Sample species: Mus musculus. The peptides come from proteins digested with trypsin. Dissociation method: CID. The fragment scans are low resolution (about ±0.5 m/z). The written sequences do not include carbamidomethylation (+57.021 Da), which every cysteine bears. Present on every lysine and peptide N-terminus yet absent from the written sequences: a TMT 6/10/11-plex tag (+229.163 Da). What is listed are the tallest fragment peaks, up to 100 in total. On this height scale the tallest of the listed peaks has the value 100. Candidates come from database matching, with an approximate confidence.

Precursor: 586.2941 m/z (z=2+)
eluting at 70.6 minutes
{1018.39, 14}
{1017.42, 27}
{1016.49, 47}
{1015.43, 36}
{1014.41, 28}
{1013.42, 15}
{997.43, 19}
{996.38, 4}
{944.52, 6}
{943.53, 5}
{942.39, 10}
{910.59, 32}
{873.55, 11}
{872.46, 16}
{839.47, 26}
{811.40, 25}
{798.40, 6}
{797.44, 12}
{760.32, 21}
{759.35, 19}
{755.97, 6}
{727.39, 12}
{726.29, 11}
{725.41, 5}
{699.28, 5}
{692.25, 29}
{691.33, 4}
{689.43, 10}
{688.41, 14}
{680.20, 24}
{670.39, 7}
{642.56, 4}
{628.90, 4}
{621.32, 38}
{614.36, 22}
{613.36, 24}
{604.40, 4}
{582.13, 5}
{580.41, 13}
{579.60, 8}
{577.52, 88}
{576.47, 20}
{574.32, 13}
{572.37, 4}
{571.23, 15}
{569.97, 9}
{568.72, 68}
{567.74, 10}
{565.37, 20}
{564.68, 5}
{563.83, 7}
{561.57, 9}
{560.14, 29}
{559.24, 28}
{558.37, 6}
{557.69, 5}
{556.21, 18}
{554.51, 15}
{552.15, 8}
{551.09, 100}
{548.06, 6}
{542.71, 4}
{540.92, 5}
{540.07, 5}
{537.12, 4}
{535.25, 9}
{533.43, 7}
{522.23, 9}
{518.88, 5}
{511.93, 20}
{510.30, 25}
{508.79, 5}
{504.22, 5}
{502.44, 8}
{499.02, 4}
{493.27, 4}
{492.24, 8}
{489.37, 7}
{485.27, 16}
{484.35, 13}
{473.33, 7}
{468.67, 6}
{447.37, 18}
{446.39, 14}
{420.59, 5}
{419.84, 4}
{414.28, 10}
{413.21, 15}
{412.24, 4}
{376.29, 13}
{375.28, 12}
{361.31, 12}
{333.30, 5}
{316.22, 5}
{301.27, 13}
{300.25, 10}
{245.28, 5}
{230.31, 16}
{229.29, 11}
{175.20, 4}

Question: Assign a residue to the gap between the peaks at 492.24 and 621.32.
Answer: For a gap of 129.08, the match is glutamate (E), with residue mass 129.04.

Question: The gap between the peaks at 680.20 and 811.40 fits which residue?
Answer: The spacing comes out at 131.20. That corresponds to methionine (M), residue mass 131.04.

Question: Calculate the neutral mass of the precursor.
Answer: 1170.574 Da, calculated as (m/z − 1.00728) × 2.

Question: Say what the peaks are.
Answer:
mz,ion
551.09,y5
577.52,prec-18^2
621.32,b3
910.59,b6
692.25,b4
839.47,b5
811.40,y7
680.20,y6
997.43,b7
361.31,b1
552.15,y5 isotope
492.24,b2
533.43,y5-18
316.22,y3-17
175.20,y1

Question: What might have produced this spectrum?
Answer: MMEAFASR
Probability correct: 0.99
Other possibilities: none close

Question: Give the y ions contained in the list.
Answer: y1, y5, y6 and y7.

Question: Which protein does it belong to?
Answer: Cytohesin-3 (Cyth3, O08967), residues 168 to 175.